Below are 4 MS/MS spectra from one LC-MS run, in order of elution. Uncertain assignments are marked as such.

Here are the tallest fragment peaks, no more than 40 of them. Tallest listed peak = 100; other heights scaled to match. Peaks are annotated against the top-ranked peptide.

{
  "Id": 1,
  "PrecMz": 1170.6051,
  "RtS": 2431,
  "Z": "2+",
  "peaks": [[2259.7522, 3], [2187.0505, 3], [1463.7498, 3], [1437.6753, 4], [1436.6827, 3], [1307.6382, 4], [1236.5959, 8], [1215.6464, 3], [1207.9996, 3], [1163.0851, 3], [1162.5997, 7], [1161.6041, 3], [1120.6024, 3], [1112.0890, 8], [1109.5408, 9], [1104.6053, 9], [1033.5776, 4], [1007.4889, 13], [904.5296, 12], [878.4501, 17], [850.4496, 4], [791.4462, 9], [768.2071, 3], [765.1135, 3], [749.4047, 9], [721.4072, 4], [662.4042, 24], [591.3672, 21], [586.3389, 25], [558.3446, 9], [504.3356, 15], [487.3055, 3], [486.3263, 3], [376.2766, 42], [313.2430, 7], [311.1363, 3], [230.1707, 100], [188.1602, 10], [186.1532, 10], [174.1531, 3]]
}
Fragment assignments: y1 376.2766 | y2 504.3356 | y3 591.3672 | y4 662.4042 | y5 791.4462 | y6 904.5296 | y7 1033.5776 | y8 1104.6053 | b2 586.3389 | b3 749.4047 | b4 878.4501 | b5 1007.4889 | b7 1236.5959 | b8 1307.6382 | b9 1436.6827 | y2-H2O 486.3263 | y2-NH3 487.3055 | y9-NH3 1215.6464 | a2 558.3446 | a3 721.4072 | a4 850.4496 | precursor-H2O(2+) 1161.6041 | whole tag 230.1707 | b9 13C 1437.6753
Top candidate: [TMT6plex]-QK[Succinyl]YEETQAELEASQK[TMT6plex]
Estimated confidence: high
Calculated mass: 2339.1898 Da

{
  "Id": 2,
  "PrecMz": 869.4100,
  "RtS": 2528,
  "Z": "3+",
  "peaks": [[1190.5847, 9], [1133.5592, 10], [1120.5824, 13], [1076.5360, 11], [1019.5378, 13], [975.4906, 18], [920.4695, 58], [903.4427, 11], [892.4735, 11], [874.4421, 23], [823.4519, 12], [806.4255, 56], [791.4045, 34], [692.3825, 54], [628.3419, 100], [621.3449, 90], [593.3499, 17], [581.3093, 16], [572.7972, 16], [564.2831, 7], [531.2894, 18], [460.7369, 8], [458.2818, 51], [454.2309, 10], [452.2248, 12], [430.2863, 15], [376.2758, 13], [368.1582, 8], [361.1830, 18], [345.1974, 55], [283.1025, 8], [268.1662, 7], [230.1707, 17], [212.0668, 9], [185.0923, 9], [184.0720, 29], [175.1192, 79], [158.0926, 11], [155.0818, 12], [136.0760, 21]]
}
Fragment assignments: b1 345.1974 | b2 458.2818 | b3 621.3449 | b4 692.3825 | b5 806.4255 | b6 920.4695 | b7 1019.5378 | b6-NH3 903.4427 | b8-NH3 1133.5592 | a2 430.2863 | a3 593.3499 | a6 892.4735 | int(PG) 155.0818 | int(PGI) 268.1662 | int(PGIAD) 454.2309 | Y immonium 136.0760 | whole tag 230.1707
Top candidate: [TMT6plex]-DLYANNVMSGGTTMYPGIADRM
Estimated confidence: moderate

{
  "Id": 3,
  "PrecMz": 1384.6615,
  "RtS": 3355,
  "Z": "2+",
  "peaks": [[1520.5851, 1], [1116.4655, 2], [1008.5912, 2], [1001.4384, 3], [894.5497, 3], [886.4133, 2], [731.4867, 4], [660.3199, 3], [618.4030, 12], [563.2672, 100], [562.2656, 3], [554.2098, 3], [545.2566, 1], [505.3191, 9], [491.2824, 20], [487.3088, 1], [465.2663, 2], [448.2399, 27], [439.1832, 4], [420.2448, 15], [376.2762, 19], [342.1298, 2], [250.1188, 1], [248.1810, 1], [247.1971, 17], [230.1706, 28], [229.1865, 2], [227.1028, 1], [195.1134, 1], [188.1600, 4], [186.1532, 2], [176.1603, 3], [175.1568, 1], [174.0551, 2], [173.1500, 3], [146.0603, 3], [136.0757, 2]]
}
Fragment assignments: y1 376.2762 | y2 505.3191 | y3 618.4030 | y4 731.4867 | y5 894.5497 | y6 1008.5912 | b1 448.2399 | b2 563.2672 | b3 660.3199 | b5 886.4133 | b6 1001.4384 | b7 1116.4655 | y2-H2O 487.3088 | b2-H2O 545.2566 | a1 420.2448 | int(PP) 195.1134 | int(PE) 227.1028 | int(PED) 342.1298 | int(DPPE) 439.1832 | int(PPEDD) 554.2098 | Y immonium 136.0757 | whole tag 230.1706
Top candidate: [TMT6plex]-W[Dioxidation]DPPEDDGGC[Carbamidomethyl]EIQNYILEK[TMT6plex]
Estimated confidence: high
Calculated mass: 2767.3053 Da

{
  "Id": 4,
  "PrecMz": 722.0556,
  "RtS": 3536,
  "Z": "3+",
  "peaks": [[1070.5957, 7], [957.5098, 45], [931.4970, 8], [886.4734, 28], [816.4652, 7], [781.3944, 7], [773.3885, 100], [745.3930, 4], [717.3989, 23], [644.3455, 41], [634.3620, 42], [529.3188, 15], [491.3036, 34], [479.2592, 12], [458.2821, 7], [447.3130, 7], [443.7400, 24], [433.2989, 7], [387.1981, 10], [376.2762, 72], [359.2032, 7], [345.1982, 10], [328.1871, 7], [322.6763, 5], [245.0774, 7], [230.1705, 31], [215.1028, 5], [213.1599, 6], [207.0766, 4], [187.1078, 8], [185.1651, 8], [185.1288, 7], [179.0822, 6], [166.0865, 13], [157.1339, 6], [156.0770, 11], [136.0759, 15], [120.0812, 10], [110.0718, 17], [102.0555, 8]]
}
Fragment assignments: y1 376.2762 | y2 491.3036 | y3 634.3620 | y4 781.3944 | b1 345.1982 | b2 458.2821 | b3 529.3188 | b4 644.3455 | b5 773.3885 | b6 886.4734 | b7 957.5098 | b8 1070.5957 | y4-CH4SO 717.3989 | y5-CH4SO 816.4652 | y6-CH4SO 931.4970 | a5 745.3930 | int(LA-CO) 157.1339 | int(LA) 185.1288 | int(LV-CO) 185.1651 | int(VD-CO) 187.1078 | int(LV) 213.1599 | int(VD) 215.1028 | int(DE) 245.0774 | int(LVD) 328.1871 | E immonium 102.0555 | whole tag 230.1705
Top candidate: [TMT6plex]-DLADELALVDVM[Oxidation]E[Methyl]DK[TMT6plex]
Estimated confidence: high
Calculated mass: 2163.1386 Da

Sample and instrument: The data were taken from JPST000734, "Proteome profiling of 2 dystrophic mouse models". Taxonomy: Mus musculus. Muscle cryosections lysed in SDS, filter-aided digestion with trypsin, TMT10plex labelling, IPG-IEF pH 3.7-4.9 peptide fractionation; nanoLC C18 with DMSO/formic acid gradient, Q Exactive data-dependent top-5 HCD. Recorded for this sample: strain: C57BL/6 background; material: tibialis anterior muscle; health: mixed: healthy and Duchenne muscular dystrophy models; time: 80 weeks of age; multiplexed genotypes: wild type, mdx, mdx52 (3 mice each); fraction: IEF fraction 02. Proteins were subjected to digestion with trypsin. The instrument was Q Exactive, and the fragmentation method was HCD.